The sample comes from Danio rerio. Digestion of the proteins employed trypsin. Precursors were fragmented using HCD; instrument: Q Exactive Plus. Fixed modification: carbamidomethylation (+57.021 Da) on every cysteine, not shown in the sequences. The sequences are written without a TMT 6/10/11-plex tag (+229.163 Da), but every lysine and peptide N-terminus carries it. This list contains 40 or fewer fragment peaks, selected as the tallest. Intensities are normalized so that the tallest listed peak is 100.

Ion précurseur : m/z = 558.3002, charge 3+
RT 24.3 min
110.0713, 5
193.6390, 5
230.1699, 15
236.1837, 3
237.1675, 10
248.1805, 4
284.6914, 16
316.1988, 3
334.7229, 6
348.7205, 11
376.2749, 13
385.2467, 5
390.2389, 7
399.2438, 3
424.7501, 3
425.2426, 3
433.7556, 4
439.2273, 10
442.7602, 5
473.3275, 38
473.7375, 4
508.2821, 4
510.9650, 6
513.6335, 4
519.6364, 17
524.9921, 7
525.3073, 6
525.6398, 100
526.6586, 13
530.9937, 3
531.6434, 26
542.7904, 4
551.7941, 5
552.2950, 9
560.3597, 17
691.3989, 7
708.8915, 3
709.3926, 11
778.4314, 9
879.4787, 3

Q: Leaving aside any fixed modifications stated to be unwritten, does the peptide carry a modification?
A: Yes, report phosphorylation on S3.

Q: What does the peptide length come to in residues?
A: 10 amino acid residues.

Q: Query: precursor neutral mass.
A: 1671.879 Da, from (m/z − 1.00728) × 3.

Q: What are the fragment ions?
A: 193.6390 [b1²⁺], 230.1699 [tag ion], 237.1675 [y2²⁺], 284.6914 [b3-H3PO4²⁺], 348.7205 [b4-H3PO4²⁺], 376.2749 [y1], 399.2438 [b5-H3PO4²⁺], 439.2273 [b5-H2O²⁺], 442.7602 [b6-H3PO4²⁺], 473.3275 [y2], 508.2821 [b7-H3PO4²⁺], 525.6398 [p-H3PO4³⁺], 551.7941 [b8-H3PO4²⁺], 552.2950 [p-H2O³⁺], 560.3597 [y3], 691.3989 [y4], 778.4314 [y5], 879.4787 [y6]

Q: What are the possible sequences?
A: RIS(ph)QTSMSPK - confident, 99%

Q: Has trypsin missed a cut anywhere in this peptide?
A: The missed-cleavage count is 1, with no cut after R1.

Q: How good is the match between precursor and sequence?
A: Using the theoretical m/z of 558.3001, one obtains an error of +0.2 ppm.